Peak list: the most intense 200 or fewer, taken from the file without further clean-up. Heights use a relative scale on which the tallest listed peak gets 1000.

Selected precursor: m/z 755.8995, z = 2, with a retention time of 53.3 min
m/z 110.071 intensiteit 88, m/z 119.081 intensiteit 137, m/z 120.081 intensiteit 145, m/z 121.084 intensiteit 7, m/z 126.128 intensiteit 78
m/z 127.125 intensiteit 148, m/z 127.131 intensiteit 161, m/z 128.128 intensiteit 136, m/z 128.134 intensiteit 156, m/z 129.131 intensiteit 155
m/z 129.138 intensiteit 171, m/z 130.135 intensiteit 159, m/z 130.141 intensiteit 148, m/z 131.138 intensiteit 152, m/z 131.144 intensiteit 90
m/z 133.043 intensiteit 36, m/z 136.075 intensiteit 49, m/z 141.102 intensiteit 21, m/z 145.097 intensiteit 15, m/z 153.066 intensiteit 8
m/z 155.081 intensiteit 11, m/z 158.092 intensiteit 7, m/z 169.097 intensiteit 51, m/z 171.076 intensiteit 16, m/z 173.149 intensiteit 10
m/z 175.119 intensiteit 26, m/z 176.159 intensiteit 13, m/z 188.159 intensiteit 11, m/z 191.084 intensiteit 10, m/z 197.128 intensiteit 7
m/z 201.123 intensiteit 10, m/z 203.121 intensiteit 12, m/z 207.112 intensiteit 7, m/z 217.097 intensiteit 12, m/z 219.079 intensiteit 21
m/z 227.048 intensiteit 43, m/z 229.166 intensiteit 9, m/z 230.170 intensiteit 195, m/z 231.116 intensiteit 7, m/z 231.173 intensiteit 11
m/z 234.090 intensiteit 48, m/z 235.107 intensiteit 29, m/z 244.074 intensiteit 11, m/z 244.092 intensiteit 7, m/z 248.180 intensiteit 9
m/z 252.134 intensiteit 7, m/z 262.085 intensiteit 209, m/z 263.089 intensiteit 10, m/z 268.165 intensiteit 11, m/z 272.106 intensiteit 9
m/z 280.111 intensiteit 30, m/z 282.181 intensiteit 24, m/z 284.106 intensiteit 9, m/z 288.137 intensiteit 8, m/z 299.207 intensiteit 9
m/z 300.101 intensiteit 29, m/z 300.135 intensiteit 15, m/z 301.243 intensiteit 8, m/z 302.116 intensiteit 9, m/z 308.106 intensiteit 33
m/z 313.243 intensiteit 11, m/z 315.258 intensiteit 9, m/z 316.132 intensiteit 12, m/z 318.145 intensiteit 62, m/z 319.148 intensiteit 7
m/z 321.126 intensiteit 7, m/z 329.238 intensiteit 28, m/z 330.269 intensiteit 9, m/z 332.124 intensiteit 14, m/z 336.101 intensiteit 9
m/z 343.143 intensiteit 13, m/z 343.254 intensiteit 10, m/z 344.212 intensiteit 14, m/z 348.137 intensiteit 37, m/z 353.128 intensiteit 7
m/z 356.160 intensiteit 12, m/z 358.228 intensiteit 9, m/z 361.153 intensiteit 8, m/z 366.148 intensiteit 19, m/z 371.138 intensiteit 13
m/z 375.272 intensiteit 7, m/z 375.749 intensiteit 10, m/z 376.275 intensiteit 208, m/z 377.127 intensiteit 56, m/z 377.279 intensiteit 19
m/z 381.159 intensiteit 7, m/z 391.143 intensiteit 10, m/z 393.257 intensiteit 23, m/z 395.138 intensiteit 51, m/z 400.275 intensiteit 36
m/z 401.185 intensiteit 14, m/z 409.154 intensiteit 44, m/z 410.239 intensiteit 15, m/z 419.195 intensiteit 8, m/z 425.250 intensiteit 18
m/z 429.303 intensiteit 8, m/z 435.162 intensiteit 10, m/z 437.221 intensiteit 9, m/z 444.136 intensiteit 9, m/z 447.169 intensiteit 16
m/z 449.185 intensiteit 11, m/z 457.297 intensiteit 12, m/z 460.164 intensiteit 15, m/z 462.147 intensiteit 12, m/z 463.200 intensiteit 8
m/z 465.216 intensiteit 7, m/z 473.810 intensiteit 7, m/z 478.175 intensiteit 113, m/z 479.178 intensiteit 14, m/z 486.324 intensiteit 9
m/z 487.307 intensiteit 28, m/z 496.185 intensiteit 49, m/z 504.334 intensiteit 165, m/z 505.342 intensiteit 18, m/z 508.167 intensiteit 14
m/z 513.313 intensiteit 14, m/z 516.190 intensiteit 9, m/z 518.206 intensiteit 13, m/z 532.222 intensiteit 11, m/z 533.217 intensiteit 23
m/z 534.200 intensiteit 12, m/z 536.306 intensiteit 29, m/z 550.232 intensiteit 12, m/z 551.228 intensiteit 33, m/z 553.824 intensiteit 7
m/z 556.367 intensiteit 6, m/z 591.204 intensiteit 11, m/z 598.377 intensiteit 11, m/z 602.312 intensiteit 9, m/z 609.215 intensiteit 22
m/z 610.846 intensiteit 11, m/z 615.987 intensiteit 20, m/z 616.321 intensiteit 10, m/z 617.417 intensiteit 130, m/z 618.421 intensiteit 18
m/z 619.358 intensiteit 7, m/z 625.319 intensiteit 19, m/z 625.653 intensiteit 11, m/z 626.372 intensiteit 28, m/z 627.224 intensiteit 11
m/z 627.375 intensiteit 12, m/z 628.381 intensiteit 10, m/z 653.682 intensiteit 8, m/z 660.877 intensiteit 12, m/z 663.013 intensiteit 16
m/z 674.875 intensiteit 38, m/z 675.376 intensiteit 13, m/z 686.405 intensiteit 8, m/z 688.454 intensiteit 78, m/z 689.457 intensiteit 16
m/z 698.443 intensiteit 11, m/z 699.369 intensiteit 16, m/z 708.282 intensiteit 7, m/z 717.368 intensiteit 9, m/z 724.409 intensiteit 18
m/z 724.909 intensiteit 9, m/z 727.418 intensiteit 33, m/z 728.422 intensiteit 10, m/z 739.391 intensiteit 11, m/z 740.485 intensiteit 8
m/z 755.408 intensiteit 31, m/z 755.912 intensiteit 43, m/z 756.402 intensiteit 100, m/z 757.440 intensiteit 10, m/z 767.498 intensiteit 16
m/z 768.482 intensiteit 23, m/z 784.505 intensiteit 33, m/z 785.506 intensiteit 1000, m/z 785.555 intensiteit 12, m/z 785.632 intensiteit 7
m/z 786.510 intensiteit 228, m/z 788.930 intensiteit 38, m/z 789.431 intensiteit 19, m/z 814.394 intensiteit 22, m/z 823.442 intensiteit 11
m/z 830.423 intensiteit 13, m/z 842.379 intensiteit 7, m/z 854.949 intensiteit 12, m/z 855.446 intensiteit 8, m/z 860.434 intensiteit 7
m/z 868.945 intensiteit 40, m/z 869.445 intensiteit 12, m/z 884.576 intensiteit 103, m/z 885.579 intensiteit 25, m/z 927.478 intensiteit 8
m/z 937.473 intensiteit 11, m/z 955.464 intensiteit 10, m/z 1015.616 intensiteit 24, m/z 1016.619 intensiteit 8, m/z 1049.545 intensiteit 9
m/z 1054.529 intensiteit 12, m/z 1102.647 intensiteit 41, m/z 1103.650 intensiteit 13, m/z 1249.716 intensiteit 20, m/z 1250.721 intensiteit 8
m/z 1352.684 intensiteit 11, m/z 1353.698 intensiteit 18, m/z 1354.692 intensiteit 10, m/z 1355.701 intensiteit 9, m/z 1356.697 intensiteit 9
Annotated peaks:
376.28 y1 +K(+229.16)
504.33 y2 +Q
617.42 y3 +L
688.45 y4 +A
785.51 y5 +P
393.26 y5²⁺
884.58 y6 +V
1015.62 y7 +M
1102.65 y8 +S
1249.72 y9 +F
262.09 b2 +TC(+57.02)
409.15 b3 +F
496.19 b4 +S
627.22 b5 +M
486.32 y2-H2O
487.31 y2-NH3
768.48 y5-NH3
244.07 b2-H2O
391.14 b3-H2O
478.18 b4-H2O
609.22 b5-H2O
708.28 b6-H2O
234.09 a2
381.16 a3
141.10 int(PA-CO)
169.10 int(PA)
191.08 int(SM-CO)
197.13 int(VP)
203.12 int(MV-CO)
207.11 int(FS-CO)
217.10 int(FS-H2O)
219.08 int(SM)
231.12 int(MV)
235.11 int(FS)
268.17 int(VPA)
280.11 int(C(+57.02)F-CO)
282.18 int(PAL)
308.11 int(C(+57.02)F)
348.14 int(FSM-H2O)
366.15 int(FSM)
377.13 int(C(+57.02)FS-H2O)
395.14 int(C(+57.02)FS)
410.24 int(PALQ)
465.22 int(FSMV)
120.08 imm. F
133.04 imm. C(cam)
230.17 tag ion
126.13 reporter
127.13 reporter
127.13 reporter
128.13 reporter
128.13 reporter
129.13 reporter
129.14 reporter
130.14 reporter
130.14 reporter
131.14 reporter
131.14 reporter
121.08 imm. F M+1
231.17 tag ion M+1
263.09 b2 M+1
377.28 y1 M+1
479.18 b4-H2O M+1
505.34 y2 M+1
618.42 y3 M+1
689.46 y4 M+1
786.51 y5 M+1
885.58 y6 M+1
1016.62 y7 M+1
1103.65 y8 M+1
1250.72 y9 M+1
Call: TC(+57.02)FSMVPALQK(+229.16)
Assignment confidence: almost certain
PTMs: carbamidomethylation on C2 and a TMT 6/10/11-plex tag on K11
Formula: C64[13C]4H112N15[15N]O18S2
Mass error: -2.8 ppm
Explained intensity: 71%
Bonds covered: 9 of 10
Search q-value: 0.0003

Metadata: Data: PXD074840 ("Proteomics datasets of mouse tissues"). Taxon: Mus musculus. Recorded for this sample: strain: C57BL/6N; sex: male and female mixed in TMT set. The protein sample was treated with trypsin for digestion. Spectra from Orbitrap Exploris 240, fragmentation method HCD.